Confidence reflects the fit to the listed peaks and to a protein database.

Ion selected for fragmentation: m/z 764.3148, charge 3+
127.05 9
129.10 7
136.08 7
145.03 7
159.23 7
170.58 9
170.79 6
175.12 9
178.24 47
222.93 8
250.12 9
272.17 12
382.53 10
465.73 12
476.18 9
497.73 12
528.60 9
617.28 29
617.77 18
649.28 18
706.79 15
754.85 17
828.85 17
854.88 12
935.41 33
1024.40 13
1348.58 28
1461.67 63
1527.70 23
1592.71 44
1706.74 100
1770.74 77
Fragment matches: y1+ at 175.12, y2+ at 272.17, y7++ at 497.73, y10++ at 649.28, y11++ at 706.79, y13++ at 828.85, y14+ at 1770.74, y7-CH4SO++ at 465.73, y10-CH4SO++ at 617.28, y11-CH4SO+ at 1348.58, y12-CH4SO+ at 1461.67, y13-CH4SO+ at 1592.71, y14-CH4SO+ at 1706.74, Y immonium at 136.08
Peptide: GDANYNMLDTSDVC[+57.0215]C[+57.0215]M[+15.9949]RPR
Confidence in the match: fairly confident, 90%
Alternative assignments: none
PTMs: carbamidomethylation on C14, carbamidomethylation on C15 and oxidation on M16; Elemental formula: C89H143N29O34S4; Matched intensity: 64%; Bonds covered: 7 of 18; Taxon: Trichoplusia ni; Precursor neutral mass: 2289.923 Da; Stretches of unproven order: G1-Y5, M7-L8, T10-D12, V13-R17

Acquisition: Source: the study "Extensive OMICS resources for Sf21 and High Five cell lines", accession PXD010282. Species listed for the study: Spodoptera frugiperda and Trichoplusia ni. Experimental condition: strain: High Five; material: cells; extract: tryptic peptides, high pH reversed-phase prefractionated; method: MaxQuant Andromeda peak list, HCD FTMS. Enzyme used for proteolysis: trypsin. Fragments with a clear isotope pattern were recalculated as singly charged ions.